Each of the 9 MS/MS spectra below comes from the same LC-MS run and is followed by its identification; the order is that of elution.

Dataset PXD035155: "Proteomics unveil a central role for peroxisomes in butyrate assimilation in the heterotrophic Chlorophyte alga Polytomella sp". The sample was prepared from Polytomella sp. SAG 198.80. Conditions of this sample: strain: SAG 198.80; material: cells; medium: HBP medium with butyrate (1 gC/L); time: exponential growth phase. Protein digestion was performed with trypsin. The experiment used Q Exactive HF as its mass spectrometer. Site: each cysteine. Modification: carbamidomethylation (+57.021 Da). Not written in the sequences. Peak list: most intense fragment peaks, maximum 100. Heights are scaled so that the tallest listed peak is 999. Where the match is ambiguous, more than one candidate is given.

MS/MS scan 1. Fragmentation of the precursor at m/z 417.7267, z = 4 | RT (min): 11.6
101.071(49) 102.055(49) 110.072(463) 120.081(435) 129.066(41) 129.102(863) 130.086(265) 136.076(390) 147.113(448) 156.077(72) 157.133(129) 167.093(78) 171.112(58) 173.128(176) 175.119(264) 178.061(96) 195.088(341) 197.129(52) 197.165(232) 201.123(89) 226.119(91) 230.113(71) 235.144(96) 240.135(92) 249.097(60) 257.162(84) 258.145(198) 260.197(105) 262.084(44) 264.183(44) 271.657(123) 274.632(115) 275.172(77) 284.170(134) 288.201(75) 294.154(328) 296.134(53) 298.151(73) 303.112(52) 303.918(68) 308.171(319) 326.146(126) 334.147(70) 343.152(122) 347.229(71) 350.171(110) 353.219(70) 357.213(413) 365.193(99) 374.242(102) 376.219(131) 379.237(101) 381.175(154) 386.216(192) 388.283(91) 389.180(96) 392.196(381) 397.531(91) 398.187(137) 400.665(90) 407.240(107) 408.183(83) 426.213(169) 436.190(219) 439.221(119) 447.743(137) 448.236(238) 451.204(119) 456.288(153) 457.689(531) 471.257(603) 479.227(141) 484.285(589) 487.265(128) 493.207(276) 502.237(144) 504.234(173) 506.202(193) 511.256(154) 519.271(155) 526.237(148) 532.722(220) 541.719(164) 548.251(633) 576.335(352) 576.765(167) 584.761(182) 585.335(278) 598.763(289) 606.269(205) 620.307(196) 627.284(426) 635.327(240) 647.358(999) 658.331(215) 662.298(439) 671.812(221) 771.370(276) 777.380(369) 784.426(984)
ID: LGHVYSVQHASLTQK - 0.99
Modified residues: none; Backbone bonds with an ion: 8 of 14; Precursor neutral mass: 1666.878 Da
Annotated peaks:
m/z 147.11: y1 +K
m/z 275.17: y2 +Q
m/z 376.22: y3 +T
m/z 576.34: y5 +SL
m/z 784.43: y7 +HA
m/z 171.11: b2 +LG
m/z 308.17: b3 +H
m/z 407.24: b4 +V
m/z 129.10: y1-18
m/z 130.09: y1-17
m/z 257.16: y2-18
m/z 258.15: y2-17
m/z 447.74: y8-18^2+
m/z 448.24: y8-17^2+
m/z 294.15: int(GHV)
m/z 296.13: int(HAS)
m/z 350.17: int(VYS)
m/z 365.19: int(VQH)
m/z 101.07: imm(Q)
m/z 110.07: imm(H)
m/z 136.08: imm(Y)

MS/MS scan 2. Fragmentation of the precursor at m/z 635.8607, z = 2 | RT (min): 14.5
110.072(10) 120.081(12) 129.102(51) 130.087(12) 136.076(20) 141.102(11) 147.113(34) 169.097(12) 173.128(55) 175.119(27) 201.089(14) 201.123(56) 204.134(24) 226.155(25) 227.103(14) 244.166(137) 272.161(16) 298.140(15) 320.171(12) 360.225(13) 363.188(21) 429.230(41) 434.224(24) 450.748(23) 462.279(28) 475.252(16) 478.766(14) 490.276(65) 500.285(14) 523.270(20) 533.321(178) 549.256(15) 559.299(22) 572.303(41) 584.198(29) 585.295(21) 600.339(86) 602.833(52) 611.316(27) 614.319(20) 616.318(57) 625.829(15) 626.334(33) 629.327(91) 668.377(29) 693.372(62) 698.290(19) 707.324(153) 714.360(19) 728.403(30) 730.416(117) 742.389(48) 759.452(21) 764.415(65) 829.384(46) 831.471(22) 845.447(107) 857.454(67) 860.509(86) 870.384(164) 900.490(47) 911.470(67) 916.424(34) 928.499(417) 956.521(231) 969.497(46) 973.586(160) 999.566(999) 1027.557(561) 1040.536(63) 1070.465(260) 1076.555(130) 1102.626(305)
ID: APELTRPYVPK - 0.99
Modified residues: none; Backbone bonds with an ion: 7 of 10; Precursor neutral mass: 1269.707 Da
Annotated peaks:
m/z 147.11: y1 +K
m/z 244.17: y2 +P
m/z 759.45: y6
m/z 973.59: y8 +LT
m/z 1102.63: y9 +E
m/z 600.34: y10^2+ +P
m/z 169.10: b2 +AP
m/z 298.14: b3 +E
m/z 668.38: b6 +LTR
m/z 1027.56: b9 +PYV
m/z 129.10: y1-18
m/z 130.09: y1-17
m/z 226.16: y2-18
m/z 911.47: b8-17
m/z 141.10: a2
m/z 999.57: a9
m/z 500.29: int(ELTR)
m/z 136.08: imm(Y)
Probably mixed in: SLAEYASDASEK, 2+, precursor 635.79. Ions: b2 201.12, b3 272.16, y3 363.19, y4 434.22, y5 549.26, y7 707.32, y8 870.38, y10 1070.47

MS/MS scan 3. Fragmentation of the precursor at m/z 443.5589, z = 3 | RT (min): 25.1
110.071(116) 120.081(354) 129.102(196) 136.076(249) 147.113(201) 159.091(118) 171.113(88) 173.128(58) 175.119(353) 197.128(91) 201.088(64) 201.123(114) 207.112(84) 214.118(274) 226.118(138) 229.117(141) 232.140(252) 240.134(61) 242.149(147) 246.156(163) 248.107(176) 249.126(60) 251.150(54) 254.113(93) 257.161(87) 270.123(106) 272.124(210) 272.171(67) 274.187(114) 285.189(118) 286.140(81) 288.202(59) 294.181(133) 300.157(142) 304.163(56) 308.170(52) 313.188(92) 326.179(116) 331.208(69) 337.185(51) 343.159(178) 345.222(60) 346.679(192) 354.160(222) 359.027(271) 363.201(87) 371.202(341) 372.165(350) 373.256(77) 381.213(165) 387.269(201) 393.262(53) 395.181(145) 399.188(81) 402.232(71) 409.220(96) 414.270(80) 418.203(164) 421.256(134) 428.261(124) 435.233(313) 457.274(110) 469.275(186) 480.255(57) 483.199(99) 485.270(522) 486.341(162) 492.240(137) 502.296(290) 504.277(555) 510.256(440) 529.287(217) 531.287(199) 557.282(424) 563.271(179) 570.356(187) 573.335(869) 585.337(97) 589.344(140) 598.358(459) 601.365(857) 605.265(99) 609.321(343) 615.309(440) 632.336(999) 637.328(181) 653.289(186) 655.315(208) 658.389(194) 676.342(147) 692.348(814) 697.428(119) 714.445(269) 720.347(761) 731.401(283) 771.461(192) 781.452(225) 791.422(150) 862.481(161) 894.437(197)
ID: VRDWYVESFK - 0.99
Modified residues: none; Backbone bonds with an ion: 7 of 9; Precursor neutral mass: 1327.655 Da
Annotated peaks:
m/z 147.11: y1 +K
m/z 294.18: y2 +F
m/z 381.21: y3 +S
m/z 510.26: y4 +E
m/z 609.32: y5 +V
m/z 371.20: b3 +VRD
m/z 557.28: b4 +W
m/z 720.35: b5 +Y
m/z 129.10: y1-18
m/z 363.20: y3-18
m/z 492.24: y4-18
m/z 120.08: b2-17^2+
m/z 529.29: a4
m/z 692.35: a5
m/z 136.08: imm(Y)
m/z 159.09: imm(W)
Probably mixed in: KGADILVQSLER, 3+, precursor 443.59. Ions: y1 175.12, b3 257.16, y2 304.16, b5 485.27, y4 504.28, b6 598.36, y5 632.34, b7 697.43, y6 731.40

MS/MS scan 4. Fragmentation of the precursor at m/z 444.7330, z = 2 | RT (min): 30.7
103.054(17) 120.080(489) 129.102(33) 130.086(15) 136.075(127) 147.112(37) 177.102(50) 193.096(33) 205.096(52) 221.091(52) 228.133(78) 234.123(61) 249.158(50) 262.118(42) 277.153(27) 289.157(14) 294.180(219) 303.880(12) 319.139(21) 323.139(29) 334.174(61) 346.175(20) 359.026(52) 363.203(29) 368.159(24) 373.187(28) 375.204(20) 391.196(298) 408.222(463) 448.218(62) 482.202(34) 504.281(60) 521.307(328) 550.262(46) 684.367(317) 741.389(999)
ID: FGYINFK - 0.99
Modified residues: none; Backbone bonds with an ion: 6 of 6; Precursor neutral mass: 887.451 Da
Annotated peaks:
m/z 147.11: y1 +K
m/z 294.18: y2 +F
m/z 408.22: y3 +N
m/z 521.31: y4 +I
m/z 684.37: y5 +Y
m/z 741.39: y6 +G
m/z 205.10: b2 +FG
m/z 368.16: b3 +Y
m/z 129.10: y1-18
m/z 130.09: y1-17
m/z 277.15: y2-17
m/z 391.20: y3-17
m/z 504.28: y4-17
m/z 334.17: y5-17^2+
m/z 177.10: a2
m/z 193.10: int(GY-28)
m/z 221.09: int(GY)
m/z 228.13: int(IN)
m/z 234.12: int(NF-28)
m/z 262.12: int(NF)
m/z 375.20: int(INF)
m/z 448.22: int(GYIN)
m/z 120.08: imm(F)
m/z 136.08: imm(Y)

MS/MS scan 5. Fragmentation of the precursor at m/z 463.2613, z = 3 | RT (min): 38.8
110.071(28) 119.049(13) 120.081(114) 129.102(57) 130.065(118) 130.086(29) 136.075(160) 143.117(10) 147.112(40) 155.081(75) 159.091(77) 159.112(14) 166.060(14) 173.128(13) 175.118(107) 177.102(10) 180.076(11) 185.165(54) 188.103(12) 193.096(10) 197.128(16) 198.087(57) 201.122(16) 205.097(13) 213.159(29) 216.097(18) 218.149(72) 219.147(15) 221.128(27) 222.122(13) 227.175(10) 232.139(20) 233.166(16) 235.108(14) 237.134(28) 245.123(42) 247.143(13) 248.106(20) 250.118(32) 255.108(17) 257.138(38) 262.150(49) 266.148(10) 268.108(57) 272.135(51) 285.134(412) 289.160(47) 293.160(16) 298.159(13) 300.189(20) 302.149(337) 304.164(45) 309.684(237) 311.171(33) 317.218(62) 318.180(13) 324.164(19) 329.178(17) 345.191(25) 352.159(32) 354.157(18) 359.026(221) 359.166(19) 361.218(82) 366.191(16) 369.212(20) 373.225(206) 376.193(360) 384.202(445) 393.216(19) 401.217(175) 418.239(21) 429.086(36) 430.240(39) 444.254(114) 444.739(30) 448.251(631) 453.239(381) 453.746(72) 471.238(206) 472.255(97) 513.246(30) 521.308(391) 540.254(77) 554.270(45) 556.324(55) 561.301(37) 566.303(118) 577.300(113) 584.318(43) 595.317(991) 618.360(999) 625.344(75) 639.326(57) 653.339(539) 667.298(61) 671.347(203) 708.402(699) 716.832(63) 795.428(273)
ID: FHVSISVPGFVAK - 0.99
Modified residues: none; Backbone bonds with an ion: 10 of 12; Precursor neutral mass: 1386.762 Da
Annotated peaks:
m/z 147.11: y1 +K
m/z 218.15: y2 +A
m/z 317.22: y3 +V
m/z 159.11: y3^2+
m/z 521.31: y5 +GF
m/z 618.36: y6 +P
m/z 309.68: y6^2+
m/z 285.13: b2 +FH
m/z 384.20: b3 +V
m/z 471.24: b4 +S
m/z 584.32: b5 +I
m/z 671.35: b6 +S
m/z 129.10: y1-18
m/z 130.09: y1-17
m/z 201.12: y2-17
m/z 300.19: y3-17
m/z 366.19: b3-18
m/z 566.30: b5-18
m/z 653.34: b6-18
m/z 453.75: b9-18^2+
m/z 257.14: a2
m/z 556.32: a5
m/z 302.15: int(PGF)
m/z 304.16: int(GFV)
m/z 318.18: int(FVA)
m/z 324.16: int(HVS)
m/z 401.22: int(VPGF)
m/z 472.26: int(PGFVA)
m/z 110.07: imm(H)
m/z 120.08: imm(F)

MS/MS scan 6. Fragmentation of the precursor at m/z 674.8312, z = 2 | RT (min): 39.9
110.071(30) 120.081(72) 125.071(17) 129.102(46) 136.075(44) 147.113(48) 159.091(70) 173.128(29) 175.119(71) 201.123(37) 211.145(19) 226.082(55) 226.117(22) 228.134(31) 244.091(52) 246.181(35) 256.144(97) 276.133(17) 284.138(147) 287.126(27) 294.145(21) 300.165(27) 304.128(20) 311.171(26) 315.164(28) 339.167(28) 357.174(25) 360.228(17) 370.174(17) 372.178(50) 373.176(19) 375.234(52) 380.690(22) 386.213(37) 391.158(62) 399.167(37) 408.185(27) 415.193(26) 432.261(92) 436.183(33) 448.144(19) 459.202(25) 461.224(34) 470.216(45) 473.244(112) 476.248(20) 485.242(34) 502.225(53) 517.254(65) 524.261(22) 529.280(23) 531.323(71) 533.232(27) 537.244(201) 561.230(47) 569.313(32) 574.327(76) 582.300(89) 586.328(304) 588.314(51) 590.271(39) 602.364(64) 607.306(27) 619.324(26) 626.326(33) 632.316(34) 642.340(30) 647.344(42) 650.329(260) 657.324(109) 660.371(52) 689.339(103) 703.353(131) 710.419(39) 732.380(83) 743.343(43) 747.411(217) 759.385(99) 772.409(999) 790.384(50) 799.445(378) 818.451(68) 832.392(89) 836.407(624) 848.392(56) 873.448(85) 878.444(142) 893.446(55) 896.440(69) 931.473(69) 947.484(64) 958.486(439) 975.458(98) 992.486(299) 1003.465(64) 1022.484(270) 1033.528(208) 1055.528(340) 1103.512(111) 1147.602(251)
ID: ENLNMSDLWVK - 0.90
Modified residues: none; Backbone bonds with an ion: 7 of 10; Precursor neutral mass: 1347.648 Da
Annotated peaks:
m/z 147.11: y1 +K
m/z 246.18: y2 +V
m/z 432.26: y3 +W
m/z 660.37: y5 +DL
m/z 878.44: y7 +MS
m/z 992.49: y8 +N
m/z 244.09: b2 +EN
m/z 357.17: b3 +L
m/z 129.10: y1-18
m/z 975.46: y8-17
m/z 226.08: b2-18
m/z 339.17: b3-18
m/z 159.09: imm(W)

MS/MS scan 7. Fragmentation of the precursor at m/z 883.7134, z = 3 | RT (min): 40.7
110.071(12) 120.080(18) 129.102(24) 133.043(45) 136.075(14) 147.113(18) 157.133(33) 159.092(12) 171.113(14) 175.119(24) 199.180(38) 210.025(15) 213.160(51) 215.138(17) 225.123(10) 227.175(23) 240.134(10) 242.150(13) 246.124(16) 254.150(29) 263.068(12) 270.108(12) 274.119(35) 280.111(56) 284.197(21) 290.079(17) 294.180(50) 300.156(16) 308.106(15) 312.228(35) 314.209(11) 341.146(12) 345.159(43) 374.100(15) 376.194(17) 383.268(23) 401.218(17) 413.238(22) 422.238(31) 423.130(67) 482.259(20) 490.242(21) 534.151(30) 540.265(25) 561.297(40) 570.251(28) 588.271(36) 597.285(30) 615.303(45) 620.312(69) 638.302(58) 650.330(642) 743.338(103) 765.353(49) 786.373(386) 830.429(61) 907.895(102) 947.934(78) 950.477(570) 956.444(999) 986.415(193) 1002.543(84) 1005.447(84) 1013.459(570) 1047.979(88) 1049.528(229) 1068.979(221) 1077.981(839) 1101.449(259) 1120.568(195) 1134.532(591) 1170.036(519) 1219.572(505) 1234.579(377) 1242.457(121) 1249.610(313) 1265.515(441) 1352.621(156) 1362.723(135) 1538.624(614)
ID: ALCFDCEEDM[Oxidation]IEAVGKDPMQFK - 0.99
Modified residues: oxidation on M10; Backbone bonds with an ion: 11 of 21; Precursor neutral mass: 2648.118 Da
Annotated peaks:
m/z 147.11: y1 +K
m/z 294.18: y2 +F
m/z 422.24: y3 +Q
m/z 650.33: y5 +PM
m/z 765.35: y6 +D
m/z 950.48: y8 +GK
m/z 1049.53: y9 +V
m/z 1120.57: y10 +A
m/z 1249.61: y11 +E
m/z 1362.72: y12 +I
m/z 345.16: b3 +ALC
m/z 129.10: y1-18
m/z 157.13: a2
m/z 300.16: int(EAV)
m/z 413.24: int(IEAV)
m/z 423.13: int(CFD)
m/z 534.15: int(DCEE)
m/z 120.08: imm(F)
m/z 133.04: imm(C(cam))

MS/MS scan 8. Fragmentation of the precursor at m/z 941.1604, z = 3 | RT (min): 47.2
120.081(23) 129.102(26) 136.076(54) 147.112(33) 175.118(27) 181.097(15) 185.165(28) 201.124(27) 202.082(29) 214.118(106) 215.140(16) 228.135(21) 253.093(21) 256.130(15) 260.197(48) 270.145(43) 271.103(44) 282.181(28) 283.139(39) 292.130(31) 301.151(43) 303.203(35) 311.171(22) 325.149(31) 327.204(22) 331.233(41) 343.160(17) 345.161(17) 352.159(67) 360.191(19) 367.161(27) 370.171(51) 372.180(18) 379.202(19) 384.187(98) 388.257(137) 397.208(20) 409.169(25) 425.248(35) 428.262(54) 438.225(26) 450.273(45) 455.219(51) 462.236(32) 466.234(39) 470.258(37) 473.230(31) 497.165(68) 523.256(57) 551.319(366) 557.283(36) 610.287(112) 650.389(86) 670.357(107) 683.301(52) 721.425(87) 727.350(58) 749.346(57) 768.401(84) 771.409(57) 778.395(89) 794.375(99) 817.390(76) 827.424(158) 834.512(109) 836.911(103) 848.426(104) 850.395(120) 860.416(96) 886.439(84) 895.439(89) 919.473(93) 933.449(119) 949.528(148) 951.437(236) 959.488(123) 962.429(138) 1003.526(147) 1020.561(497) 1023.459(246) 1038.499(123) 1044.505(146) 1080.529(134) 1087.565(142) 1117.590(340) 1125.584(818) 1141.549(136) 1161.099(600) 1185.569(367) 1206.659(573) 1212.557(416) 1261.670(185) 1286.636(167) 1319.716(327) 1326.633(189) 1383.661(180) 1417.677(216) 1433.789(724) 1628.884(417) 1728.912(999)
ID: VNSSLAGSTYITGHNLSVADLAVYGAIK - 0.99
Modified residues: none; Backbone bonds with an ion: 18 of 27; Precursor neutral mass: 2820.459 Da
Annotated peaks:
m/z 147.11: y1 +K
m/z 260.20: y2 +I
m/z 331.23: y3 +A
m/z 388.26: y4 +G
m/z 551.32: y5 +Y
m/z 650.39: y6 +V
m/z 721.43: y7 +A
m/z 834.51: y8 +L
m/z 949.53: y9 +D
m/z 1020.56: y10 +A
m/z 1206.66: y12 +SV
m/z 1433.79: y14 +NL
m/z 1728.91: y17 +TGH
m/z 1125.58: y22^2+
m/z 1161.10: y23^2+ +A
m/z 214.12: b2 +VN
m/z 301.15: b3 +S
m/z 817.39: b9
m/z 129.10: y1-18
m/z 1003.53: y10-17
m/z 283.14: b3-18
m/z 370.17: b4-18
m/z 201.12: int(SL)
m/z 202.08: int(NS)
m/z 215.14: int(IT)
m/z 228.14: int(NL)
m/z 292.13: int(YGA)
m/z 409.17: int(GSTY)
m/z 136.08: imm(Y)

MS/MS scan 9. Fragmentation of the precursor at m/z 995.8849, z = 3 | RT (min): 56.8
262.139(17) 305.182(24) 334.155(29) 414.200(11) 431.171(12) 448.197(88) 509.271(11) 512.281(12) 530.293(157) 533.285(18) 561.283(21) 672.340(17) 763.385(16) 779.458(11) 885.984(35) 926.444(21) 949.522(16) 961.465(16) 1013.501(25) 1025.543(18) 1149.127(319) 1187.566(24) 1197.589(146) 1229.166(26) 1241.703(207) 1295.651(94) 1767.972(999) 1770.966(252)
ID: WFNLKPGSATLPFFGVRPVILDPQTGK - 0.90
Modified residues: none; Backbone bonds with an ion: 7 of 26; Precursor neutral mass: 2984.633 Da
Annotated peaks:
m/z 305.18: y3 +TGK
m/z 530.29: y5 +PQ
m/z 1770.97: y16
m/z 885.98: y16^2+
m/z 1149.13: y22^2+
m/z 334.16: b2 +WF
m/z 448.20: b3 +N
m/z 561.28: b4 +L
m/z 512.28: y5-18
m/z 431.17: b3-17
m/z 672.34: b5-17
m/z 533.29: a4
m/z 414.20: int(PGSAT)